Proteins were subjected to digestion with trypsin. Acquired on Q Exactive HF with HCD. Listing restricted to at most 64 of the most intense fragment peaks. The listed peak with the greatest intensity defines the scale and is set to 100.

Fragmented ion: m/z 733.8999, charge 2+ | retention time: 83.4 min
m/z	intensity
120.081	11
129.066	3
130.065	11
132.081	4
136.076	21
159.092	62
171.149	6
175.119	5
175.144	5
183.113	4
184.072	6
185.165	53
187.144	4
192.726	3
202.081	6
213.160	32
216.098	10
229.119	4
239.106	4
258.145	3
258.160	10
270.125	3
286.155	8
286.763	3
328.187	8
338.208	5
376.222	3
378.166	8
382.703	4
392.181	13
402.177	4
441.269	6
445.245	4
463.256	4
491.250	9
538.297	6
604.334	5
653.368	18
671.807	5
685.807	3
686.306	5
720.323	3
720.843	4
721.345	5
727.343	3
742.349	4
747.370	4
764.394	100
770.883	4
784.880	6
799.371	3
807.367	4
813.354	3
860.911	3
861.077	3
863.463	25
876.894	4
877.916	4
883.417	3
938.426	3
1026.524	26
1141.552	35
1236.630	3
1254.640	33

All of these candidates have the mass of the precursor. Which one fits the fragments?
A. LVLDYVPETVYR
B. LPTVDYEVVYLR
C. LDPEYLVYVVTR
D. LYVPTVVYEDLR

A fits best. Matches (b and y ions) = 11 for A, 1 for B, 2 for C and 2 for D.

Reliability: 99%
Marked peaks: 175.119 is y1; 538.297 is y4; 764.394 is y6; 382.703 is y6^2+; 863.463 is y7; 1026.524 is y8; 1141.552 is y9; 1254.640 is y10; 213.160 is b2; 441.269 is b4; 604.334 is b5; 747.370 is y6-17; 1236.630 is y10-18; 185.165 is a2; 229.119 is internal-LD; 328.187 is internal-VLD; 378.166 is internal-DYV; 392.181 is internal-LDY; 491.250 is internal-VLDY; 136.076 is immonium Y